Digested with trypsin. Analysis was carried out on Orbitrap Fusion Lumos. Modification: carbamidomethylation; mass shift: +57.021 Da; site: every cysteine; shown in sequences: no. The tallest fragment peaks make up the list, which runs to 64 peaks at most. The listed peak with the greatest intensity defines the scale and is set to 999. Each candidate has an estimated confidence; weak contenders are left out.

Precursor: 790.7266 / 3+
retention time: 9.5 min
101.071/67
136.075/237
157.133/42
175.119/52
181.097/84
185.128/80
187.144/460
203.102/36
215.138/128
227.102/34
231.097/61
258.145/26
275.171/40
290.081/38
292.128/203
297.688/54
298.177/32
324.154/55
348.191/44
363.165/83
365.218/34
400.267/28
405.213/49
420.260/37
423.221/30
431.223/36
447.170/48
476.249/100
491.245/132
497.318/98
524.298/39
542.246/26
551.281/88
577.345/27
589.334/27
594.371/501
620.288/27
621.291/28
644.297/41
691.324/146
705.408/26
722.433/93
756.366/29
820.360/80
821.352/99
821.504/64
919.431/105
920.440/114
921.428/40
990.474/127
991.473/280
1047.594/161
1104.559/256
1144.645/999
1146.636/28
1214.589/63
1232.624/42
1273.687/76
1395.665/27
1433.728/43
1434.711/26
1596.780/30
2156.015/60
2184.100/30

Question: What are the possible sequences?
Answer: {"TLTETDLYCEPPEVQPPPKR": 0.99}

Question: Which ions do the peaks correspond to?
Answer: 101.07 (Q immonium), 136.08 (Y immonium), 175.12 (y1), 187.14 (a2), 203.10 (TE-CO internal), 215.14 (b2), 227.10 (EP internal), 231.10 (TE internal), 290.08 (CE internal), 297.69 (y5²⁺), 298.18 (b3-H2O), 324.15 (EPP internal), 400.27 (y3), 420.26 (PPPK internal), 423.22 (PPEV internal), 447.17 (TETD internal), 497.32 (y4), 524.30 (y9²⁺), 551.28 (PPEVQ internal), 577.35 (y5-NH3), 594.37 (y5), 705.41 (y6-NH3), 722.43 (y6), 821.50 (y7), 919.43 (b8-H2O), 920.44 (b8-H2O 13C), 1047.59 (y9), 1144.65 (y10), 1273.69 (y11), 1433.73 (y12), 1596.78 (y13), 2156.02 (y18)

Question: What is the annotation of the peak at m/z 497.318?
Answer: m/z 497.318 corresponds to y4, i.e. the last 4 residues (PPKR), charge 1+.

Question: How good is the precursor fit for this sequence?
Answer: Calculated m/z: 790.7264; error: +0.3 ppm.

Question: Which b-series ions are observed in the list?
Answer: b2.